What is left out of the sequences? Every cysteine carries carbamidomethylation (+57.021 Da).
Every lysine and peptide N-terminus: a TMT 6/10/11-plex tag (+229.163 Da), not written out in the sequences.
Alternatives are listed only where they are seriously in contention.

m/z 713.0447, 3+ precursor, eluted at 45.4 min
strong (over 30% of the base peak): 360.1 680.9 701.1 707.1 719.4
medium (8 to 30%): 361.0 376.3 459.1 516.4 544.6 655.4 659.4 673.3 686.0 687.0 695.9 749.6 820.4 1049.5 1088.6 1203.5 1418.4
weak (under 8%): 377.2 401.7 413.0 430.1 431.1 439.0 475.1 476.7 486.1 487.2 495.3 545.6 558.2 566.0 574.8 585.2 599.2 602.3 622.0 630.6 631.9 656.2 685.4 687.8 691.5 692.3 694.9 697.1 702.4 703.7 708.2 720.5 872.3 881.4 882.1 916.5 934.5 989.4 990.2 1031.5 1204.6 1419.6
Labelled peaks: y4(2+) (360.1), y1 (376.3), y1+i (377.2), y2 (475.1), b8(2+) (495.3), y8-18(2+) (516.4), b9(2+) (544.6), b4 (558.2), y9(2+) (574.8), b10(2+) (602.3), b5-18 (655.4), b5-18+i (656.2), b12(2+) (659.4), b5 (673.3), b13-18(2+) or y4-18 (701.1), prec-18(3+) (707.1), y4 (719.4), y4+i (720.5), b14-18(2+) (749.6), y5 (820.4), b16(2+) (881.4), y7 (934.5), b8 (989.4), y8 (1049.5), b9 (1088.6), b10 (1203.5), b10+i (1204.6), b13 (1418.4), b13+i (1419.6)
Candidates:
1. VSAADSTQVDGGTPM(+15.99)VK 0.99
Modifications: oxidation on M15; Formula: C84[13C]8H155N21[15N]2O32S; Mass error: -0.7 ppm; Intensity explained: 65%; Backbone bonds with an ion: 9 of 16; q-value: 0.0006; Protein match: Band 4.1-like protein 1 (Epb41l1, Q9Z2H5); Measured neutral mass: 2136.112 Da

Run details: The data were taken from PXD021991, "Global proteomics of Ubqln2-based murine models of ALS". The study's record names Homo sapiens and Mus musculus. Experimental condition: material: hippocampus; tmt channels: Ubqln2 knockout and wild type littermates mixed; method: TMT10-plex SPS-MS3, Orbitrap Fusion; fraction: 2. For digestion, trypsin was used. Fragmentation used: CID. Fragments were measured at unit resolution, so match them within 0.5 m/z.